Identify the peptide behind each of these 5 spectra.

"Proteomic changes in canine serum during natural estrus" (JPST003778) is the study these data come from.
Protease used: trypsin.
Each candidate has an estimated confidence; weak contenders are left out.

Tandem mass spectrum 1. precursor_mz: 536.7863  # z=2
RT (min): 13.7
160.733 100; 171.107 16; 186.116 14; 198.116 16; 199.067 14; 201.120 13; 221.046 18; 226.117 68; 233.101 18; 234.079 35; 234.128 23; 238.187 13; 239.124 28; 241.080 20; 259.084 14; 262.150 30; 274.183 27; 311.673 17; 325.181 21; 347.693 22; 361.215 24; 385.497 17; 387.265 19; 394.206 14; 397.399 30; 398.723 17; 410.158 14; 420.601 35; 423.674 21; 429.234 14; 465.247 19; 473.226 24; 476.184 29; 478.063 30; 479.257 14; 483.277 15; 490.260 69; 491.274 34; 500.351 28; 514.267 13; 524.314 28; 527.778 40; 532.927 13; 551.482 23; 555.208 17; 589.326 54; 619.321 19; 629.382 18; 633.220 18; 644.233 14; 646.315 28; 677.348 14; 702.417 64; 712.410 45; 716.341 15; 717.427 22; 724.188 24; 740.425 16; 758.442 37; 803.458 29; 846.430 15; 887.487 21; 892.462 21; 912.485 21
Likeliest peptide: QGEEELLVR
Certainty: probable, 90%
Next best: nothing close
Mass error: +1.9 ppm
Order not fixed by the main ion series: Q1-G2, V8-R9
Annotated peaks:
160.733 100 = none; 171.107 16 = none; 186.116 14 = none; 198.116 16 = none; 199.067 14 = none; 201.120 13 = none; 221.046 18 = none; 226.117 68 = none; 233.101 18 = none; 234.079 35 = none; 234.128 23 = none; 238.187 13 = none; 239.124 28 = none; 241.080 20 = none; 259.084 14 = none; 262.150 30 = none; 274.183 27 = y2; 311.673 17 = none; 325.181 21 = none; 347.693 22 = none; 361.215 24 = none; 385.497 17 = none; 387.265 19 = y3; 394.206 14 = none; 397.399 30 = none; 398.723 17 = none; 410.158 14 = none; 420.601 35 = none; 423.674 21 = none; 429.234 14 = none; 465.247 19 = none; 473.226 24 = none; 476.184 29 = none; 478.063 30 = none; 479.257 14 = none; 483.277 15 = none; 490.260 69 = none; 491.274 34 = none; 500.351 28 = y4; 514.267 13 = none; 524.314 28 = none; 527.778 40 = precursor-H2O^2+; 532.927 13 = none; 551.482 23 = none; 555.208 17 = b5-H2O; 589.326 54 = none; 619.321 19 = none; 629.382 18 = y5; 633.220 18 = none; 644.233 14 = none; 646.315 28 = none; 677.348 14 = none; 702.417 64 = none; 712.410 45 = none; 716.341 15 = none; 717.427 22 = none; 724.188 24 = none; 740.425 16 = y6-H2O; 758.442 37 = y6; 803.458 29 = none; 846.430 15 = none; 887.487 21 = y7; 892.462 21 = none; 912.485 21 = none

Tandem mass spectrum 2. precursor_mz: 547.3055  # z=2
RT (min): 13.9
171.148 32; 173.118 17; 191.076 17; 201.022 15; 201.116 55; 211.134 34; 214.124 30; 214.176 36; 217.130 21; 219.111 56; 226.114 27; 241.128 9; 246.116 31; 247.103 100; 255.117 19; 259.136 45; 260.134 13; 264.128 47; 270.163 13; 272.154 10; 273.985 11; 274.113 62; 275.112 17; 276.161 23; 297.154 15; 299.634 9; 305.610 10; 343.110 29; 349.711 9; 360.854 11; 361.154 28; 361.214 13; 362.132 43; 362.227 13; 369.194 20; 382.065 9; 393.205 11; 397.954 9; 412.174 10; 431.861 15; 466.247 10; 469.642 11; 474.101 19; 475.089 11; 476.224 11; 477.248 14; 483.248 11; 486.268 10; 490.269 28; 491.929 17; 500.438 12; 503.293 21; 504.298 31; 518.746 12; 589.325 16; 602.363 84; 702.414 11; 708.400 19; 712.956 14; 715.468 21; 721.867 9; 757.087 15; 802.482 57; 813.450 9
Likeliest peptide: QYSLVQVTR
Certainty: probable, 95%
Next best: nothing close
Mass error: +3.4 ppm
Order not fixed by the main ion series: Q1-Y2, S3-L4, Q6-V7, T8-R9
Annotated peaks:
171.148 32 = none; 173.118 17 = none; 191.076 17 = none; 201.022 15 = none; 201.116 55 = none; 211.134 34 = none; 214.124 30 = none; 214.176 36 = none; 217.130 21 = none; 219.111 56 = none; 226.114 27 = none; 241.128 9 = none; 246.116 31 = none; 247.103 100 = none; 255.117 19 = none; 259.136 45 = y2-NH3; 260.134 13 = none; 264.128 47 = none; 270.163 13 = none; 272.154 10 = none; 273.985 11 = none; 274.113 62 = none; 275.112 17 = none; 276.161 23 = y2; 297.154 15 = none; 299.634 9 = none; 305.610 10 = none; 343.110 29 = none; 349.711 9 = y6-NH3^2+; 360.854 11 = none; 361.154 28 = b3-H2O; 361.214 13 = none; 362.132 43 = b3-NH3; 362.227 13 = none; 369.194 20 = none; 382.065 9 = none; 393.205 11 = none; 397.954 9 = none; 412.174 10 = none; 431.861 15 = none; 466.247 10 = none; 469.642 11 = none; 474.101 19 = none; 475.089 11 = none; 476.224 11 = none; 477.248 14 = none; 483.248 11 = none; 486.268 10 = y4-NH3; 490.269 28 = none; 491.929 17 = none; 500.438 12 = none; 503.293 21 = y4; 504.298 31 = none; 518.746 12 = none; 589.325 16 = none; 602.363 84 = y5; 702.414 11 = none; 708.400 19 = none; 712.956 14 = none; 715.468 21 = none; 721.867 9 = none; 757.087 15 = none; 802.482 57 = y7; 813.450 9 = none

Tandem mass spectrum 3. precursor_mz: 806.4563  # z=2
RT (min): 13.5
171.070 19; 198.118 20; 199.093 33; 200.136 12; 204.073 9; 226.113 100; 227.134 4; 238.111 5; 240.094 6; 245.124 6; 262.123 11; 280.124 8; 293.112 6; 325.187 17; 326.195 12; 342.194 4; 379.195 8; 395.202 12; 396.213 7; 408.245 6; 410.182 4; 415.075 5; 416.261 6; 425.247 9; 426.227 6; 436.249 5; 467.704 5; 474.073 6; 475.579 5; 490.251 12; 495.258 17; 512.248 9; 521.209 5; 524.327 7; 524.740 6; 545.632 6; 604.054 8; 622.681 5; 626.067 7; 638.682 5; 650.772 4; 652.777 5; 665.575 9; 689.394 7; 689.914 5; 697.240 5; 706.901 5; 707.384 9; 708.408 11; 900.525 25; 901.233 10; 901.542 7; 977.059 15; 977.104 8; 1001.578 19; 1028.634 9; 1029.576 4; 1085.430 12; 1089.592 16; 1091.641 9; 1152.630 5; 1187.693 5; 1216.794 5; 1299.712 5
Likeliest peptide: KAPQVSTPTLVEVSR
Certainty: probable, 90%
Next best: nothing close
Mass error: -0.7 ppm
Order not fixed by the main ion series: K1-A2, P3-Q4, P8-R15
Annotated peaks:
171.070 19 = none; 198.118 20 = none; 199.093 33 = none; 200.136 12 = none; 204.073 9 = none; 226.113 100 = none; 227.134 4 = none; 238.111 5 = none; 240.094 6 = none; 245.124 6 = y2-NH3; 262.123 11 = none; 280.124 8 = none; 293.112 6 = none; 325.187 17 = none; 326.195 12 = none; 342.194 4 = none; 379.195 8 = none; 395.202 12 = none; 396.213 7 = none; 408.245 6 = none; 410.182 4 = none; 415.075 5 = none; 416.261 6 = none; 425.247 9 = none; 426.227 6 = none; 436.249 5 = none; 467.704 5 = none; 474.073 6 = none; 475.579 5 = none; 490.251 12 = none; 495.258 17 = none; 512.248 9 = none; 521.209 5 = none; 524.327 7 = b5; 524.740 6 = none; 545.632 6 = none; 604.054 8 = none; 622.681 5 = none; 626.067 7 = none; 638.682 5 = none; 650.772 4 = none; 652.777 5 = none; 665.575 9 = none; 689.394 7 = none; 689.914 5 = none; 697.240 5 = none; 706.901 5 = y13^2+; 707.384 9 = none; 708.408 11 = none; 900.525 25 = y8; 901.233 10 = none; 901.542 7 = none; 977.059 15 = none; 977.104 8 = none; 1001.578 19 = y9; 1028.634 9 = none; 1029.576 4 = none; 1085.430 12 = none; 1089.592 16 = none; 1091.641 9 = none; 1152.630 5 = none; 1187.693 5 = y11; 1216.794 5 = none; 1299.712 5 = none

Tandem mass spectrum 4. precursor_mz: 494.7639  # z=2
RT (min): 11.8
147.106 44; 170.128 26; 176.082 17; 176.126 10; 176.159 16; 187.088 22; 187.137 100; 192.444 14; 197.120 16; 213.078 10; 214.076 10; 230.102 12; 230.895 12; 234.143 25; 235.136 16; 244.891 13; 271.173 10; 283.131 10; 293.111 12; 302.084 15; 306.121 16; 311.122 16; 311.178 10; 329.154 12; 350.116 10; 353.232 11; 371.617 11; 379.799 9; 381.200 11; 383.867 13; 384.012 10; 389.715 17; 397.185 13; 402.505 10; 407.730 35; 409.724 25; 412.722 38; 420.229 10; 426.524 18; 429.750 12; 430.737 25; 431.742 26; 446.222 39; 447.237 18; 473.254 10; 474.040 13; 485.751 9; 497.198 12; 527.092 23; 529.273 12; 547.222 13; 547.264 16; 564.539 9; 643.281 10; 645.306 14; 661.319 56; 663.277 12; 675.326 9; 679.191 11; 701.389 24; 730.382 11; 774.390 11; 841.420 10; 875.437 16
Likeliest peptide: LTINTPDSK
Certainty: probable, 90%
Next best: nothing close
Mass error: -10.5 ppm
Order not fixed by the main ion series: P6-D7, S8-K9
Annotated peaks:
147.106 44 = none; 170.128 26 = none; 176.082 17 = none; 176.126 10 = none; 176.159 16 = none; 187.088 22 = none; 187.137 100 = none; 192.444 14 = none; 197.120 16 = none; 213.078 10 = none; 214.076 10 = none; 230.102 12 = none; 230.895 12 = none; 234.143 25 = y2; 235.136 16 = none; 244.891 13 = none; 271.173 10 = none; 283.131 10 = none; 293.111 12 = none; 302.084 15 = none; 306.121 16 = none; 311.122 16 = none; 311.178 10 = none; 329.154 12 = none; 350.116 10 = none; 353.232 11 = none; 371.617 11 = none; 379.799 9 = none; 381.200 11 = none; 383.867 13 = none; 384.012 10 = none; 389.715 17 = none; 397.185 13 = none; 402.505 10 = none; 407.730 35 = none; 409.724 25 = none; 412.722 38 = none; 420.229 10 = none; 426.524 18 = none; 429.750 12 = none; 430.737 25 = none; 431.742 26 = none; 446.222 39 = y4; 447.237 18 = none; 473.254 10 = none; 474.040 13 = none; 485.751 9 = precursor-H2O^2+; 497.198 12 = none; 527.092 23 = none; 529.273 12 = none; 547.222 13 = none; 547.264 16 = y5; 564.539 9 = none; 643.281 10 = none; 645.306 14 = none; 661.319 56 = y6; 663.277 12 = none; 675.326 9 = none; 679.191 11 = none; 701.389 24 = none; 730.382 11 = none; 774.390 11 = y7; 841.420 10 = none; 875.437 16 = y8

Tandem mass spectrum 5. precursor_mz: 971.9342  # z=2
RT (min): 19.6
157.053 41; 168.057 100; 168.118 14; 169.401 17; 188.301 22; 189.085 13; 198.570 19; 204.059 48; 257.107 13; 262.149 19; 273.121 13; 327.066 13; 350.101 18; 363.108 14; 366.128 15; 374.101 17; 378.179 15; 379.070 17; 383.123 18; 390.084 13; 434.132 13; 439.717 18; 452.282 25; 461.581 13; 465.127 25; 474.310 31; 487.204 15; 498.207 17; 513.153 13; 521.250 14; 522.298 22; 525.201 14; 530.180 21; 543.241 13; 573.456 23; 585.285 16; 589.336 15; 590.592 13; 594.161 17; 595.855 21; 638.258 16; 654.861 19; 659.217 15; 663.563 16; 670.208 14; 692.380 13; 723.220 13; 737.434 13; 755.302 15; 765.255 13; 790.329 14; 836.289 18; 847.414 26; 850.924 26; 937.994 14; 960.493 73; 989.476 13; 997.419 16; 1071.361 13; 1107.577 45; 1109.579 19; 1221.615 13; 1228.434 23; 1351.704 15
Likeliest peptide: SDM(ox)DEELFLEEDIVSR
Certainty: secure, 99%
Next best: nothing close
Mass error: +1.3 ppm
Order not fixed by the main ion series: S1-M3, I13-V14, S15-R16
Annotated peaks:
157.053 41 = none; 168.057 100 = none; 168.118 14 = none; 169.401 17 = none; 188.301 22 = none; 189.085 13 = none; 198.570 19 = none; 204.059 48 = none; 257.107 13 = none; 262.149 19 = y2; 273.121 13 = none; 327.066 13 = none; 350.101 18 = b3; 363.108 14 = none; 366.128 15 = none; 374.101 17 = none; 378.179 15 = none; 379.070 17 = none; 383.123 18 = none; 390.084 13 = none; 434.132 13 = none; 439.717 18 = none; 452.282 25 = none; 461.581 13 = none; 465.127 25 = b4; 474.310 31 = y4; 487.204 15 = int. DEEL; 498.207 17 = none; 513.153 13 = none; 521.250 14 = none; 522.298 22 = none; 525.201 14 = none; 530.180 21 = none; 543.241 13 = none; 573.456 23 = none; 585.285 16 = none; 589.336 15 = y5; 590.592 13 = none; 594.161 17 = b5; 595.855 21 = none; 638.258 16 = none; 654.861 19 = none; 659.217 15 = b6-CH4SO; 663.563 16 = none; 670.208 14 = none; 692.380 13 = none; 723.220 13 = b6; 737.434 13 = none; 755.302 15 = none; 765.255 13 = none; 790.329 14 = none; 836.289 18 = b7; 847.414 26 = y7; 850.924 26 = none; 937.994 14 = none; 960.493 73 = y8; 989.476 13 = none; 997.419 16 = none; 1071.361 13 = none; 1107.577 45 = y9; 1109.579 19 = none; 1221.615 13 = none; 1228.434 23 = none; 1351.704 15 = none